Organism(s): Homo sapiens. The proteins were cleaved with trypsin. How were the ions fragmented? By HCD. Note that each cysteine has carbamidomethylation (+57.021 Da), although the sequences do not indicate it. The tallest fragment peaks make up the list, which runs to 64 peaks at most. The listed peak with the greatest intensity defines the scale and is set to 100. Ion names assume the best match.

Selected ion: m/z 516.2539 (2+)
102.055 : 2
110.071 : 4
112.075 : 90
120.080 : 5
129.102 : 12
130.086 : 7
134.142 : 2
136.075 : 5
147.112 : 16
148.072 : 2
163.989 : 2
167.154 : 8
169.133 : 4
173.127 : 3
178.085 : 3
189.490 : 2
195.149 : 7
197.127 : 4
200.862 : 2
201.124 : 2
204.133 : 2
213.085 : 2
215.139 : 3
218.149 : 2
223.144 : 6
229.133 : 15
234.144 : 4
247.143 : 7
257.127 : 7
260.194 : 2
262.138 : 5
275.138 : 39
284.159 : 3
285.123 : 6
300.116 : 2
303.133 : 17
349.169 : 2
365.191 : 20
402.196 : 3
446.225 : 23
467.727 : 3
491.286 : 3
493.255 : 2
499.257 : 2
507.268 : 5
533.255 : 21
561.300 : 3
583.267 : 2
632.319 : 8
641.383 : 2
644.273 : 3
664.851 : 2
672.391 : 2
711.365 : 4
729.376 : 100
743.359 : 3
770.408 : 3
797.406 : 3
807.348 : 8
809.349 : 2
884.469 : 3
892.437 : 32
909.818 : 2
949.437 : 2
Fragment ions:
- y1, 147.11
- y2, 262.14
- y3, 349.17
- y4, 446.23
- y5, 533.26
- y6, 632.32
- y7, 729.38
- y7^2, 365.19
- y8, 892.44
- b2, 303.13
- b4, 499.26
- y1-H2O, 129.10
- y1-NH3, 130.09
- y7-H2O, 711.37
- b2-H2O, 285.12
- a1, 112.08
- a2, 275.14
- PV-CO internal, 169.13
- PV internal, 197.13
- PVS internal, 284.16
- PSD internal, 300.12
- PVSPSD internal, 583.27
- Imm-Y, 136.08
First choice: [+42.0106]-PYPVSPSDK
Chance of being right: 99%
Also possible: none found
Mods: acetylation on the N-terminus; Calculated monoisotopic mass: 1030.4971 Da; Mass error: -3.8 ppm; Share of listed intensity explained: 75%; Taxon: Homo sapiens; Stretches of unproven order: none